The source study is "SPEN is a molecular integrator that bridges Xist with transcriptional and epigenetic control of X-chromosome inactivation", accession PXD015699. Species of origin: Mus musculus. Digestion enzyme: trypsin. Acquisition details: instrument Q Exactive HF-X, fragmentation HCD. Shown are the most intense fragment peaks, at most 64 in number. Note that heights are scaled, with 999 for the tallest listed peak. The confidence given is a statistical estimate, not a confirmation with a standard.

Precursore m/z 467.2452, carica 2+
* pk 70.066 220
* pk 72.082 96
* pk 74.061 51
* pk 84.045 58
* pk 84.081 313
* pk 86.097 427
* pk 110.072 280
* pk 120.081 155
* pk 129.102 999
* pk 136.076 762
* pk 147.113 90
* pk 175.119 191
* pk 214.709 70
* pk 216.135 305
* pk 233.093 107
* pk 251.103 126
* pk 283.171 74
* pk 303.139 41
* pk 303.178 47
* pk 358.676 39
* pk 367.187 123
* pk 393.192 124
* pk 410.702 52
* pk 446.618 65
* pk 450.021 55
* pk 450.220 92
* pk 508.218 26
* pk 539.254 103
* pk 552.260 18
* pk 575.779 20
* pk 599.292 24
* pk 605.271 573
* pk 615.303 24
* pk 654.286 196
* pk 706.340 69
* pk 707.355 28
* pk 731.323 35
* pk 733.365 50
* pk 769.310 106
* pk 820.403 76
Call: ISKPDMSR
Confidence: 0.99
Modifications: none
Elemental formula: C38H68N12O13S
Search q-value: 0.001
Protein match: Sister chromatid cohesion protein PDS5 homolog B (Pds5b, Q4VA53)
Position in protein: 870-877
Order not fixed by the main ion series: M6-S7
Peak annotations:
70.066,imm. P
84.081,imm. K-NH3
86.097,imm. L/I
175.119,y1+
303.139,y5++
358.676,y6-NH3++
367.187,y6++
393.192,y3+
410.702,y7++
508.218,y4+
605.271,y5+
733.365,y6+
820.403,y7+